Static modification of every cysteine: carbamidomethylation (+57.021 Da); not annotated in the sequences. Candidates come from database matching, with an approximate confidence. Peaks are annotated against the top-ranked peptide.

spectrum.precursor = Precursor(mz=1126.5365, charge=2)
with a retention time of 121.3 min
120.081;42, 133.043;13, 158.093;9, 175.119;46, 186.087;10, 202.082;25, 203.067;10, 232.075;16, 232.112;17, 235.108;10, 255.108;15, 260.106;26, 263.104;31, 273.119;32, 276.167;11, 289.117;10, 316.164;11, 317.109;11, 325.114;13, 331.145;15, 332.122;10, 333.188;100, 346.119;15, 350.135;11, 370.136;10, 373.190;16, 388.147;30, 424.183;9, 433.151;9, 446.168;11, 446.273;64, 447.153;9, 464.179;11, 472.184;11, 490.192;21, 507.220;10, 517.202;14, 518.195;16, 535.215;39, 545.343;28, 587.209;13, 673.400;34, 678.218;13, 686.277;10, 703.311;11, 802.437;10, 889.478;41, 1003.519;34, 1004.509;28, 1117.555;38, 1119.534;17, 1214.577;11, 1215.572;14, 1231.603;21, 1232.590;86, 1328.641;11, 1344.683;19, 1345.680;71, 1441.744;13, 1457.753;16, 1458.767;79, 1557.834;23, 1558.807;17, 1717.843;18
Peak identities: 175.119 y1, 276.167 y2, 333.188 y3, 446.273 y4, 545.343 y5, 673.400 y6, 802.437 y7, 889.478 y8, 1003.519 y9, 1117.555 y10, 1232.590 y11, 1345.680 y12, 1458.767 y13, 1557.834 y14, 1717.843 y15, 263.104 b2, 350.135 b3, 464.179 b4, 535.215 b5, 158.093 y1-NH3, 316.164 y3-NH3, 1214.577 y11-H2O, 1215.572 y11-NH3, 1328.641 y12-NH3, 1441.744 y13-NH3, 332.122 b3-H2O, 446.168 b4-H2O, 447.153 b4-NH3, 517.202 b5-H2O, 678.218 b6-NH3, 235.108 a2, 507.220 a5, 186.087 internal NA, 202.082 internal SN, 203.067 internal DS, 232.075 internal AC, 232.112 internal CV-CO, 255.108 internal SNA-H2O, 260.106 internal CV, 273.119 internal SNA, 317.109 internal DSN, 331.145 internal ACV, 346.119 internal NAC, 373.190 internal CVL, 388.147 internal DSNA, 433.151 internal SNAC, 120.081 F immonium, 133.043 C(cam) immonium
Possible sequences:
  FDSNACVLLN[+0.9840]NNSEQVIGTR: 0.90
Theoretical neutral mass: 2251.0539 Da
Intensity explained: 84%
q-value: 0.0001
Protein's organism: Proteus mirabilis

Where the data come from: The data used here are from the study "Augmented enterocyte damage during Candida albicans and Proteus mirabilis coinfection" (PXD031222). The study covers Candida albicans and Proteus mirabilis HI4320. Recorded for this sample: strain: HI4320; medium: KBM cell culture medium; treatment: none (unconditioned medium); time: 5 h. Enzymatic digestion was performed using trypsin. Which instrument? Q Exactive HF.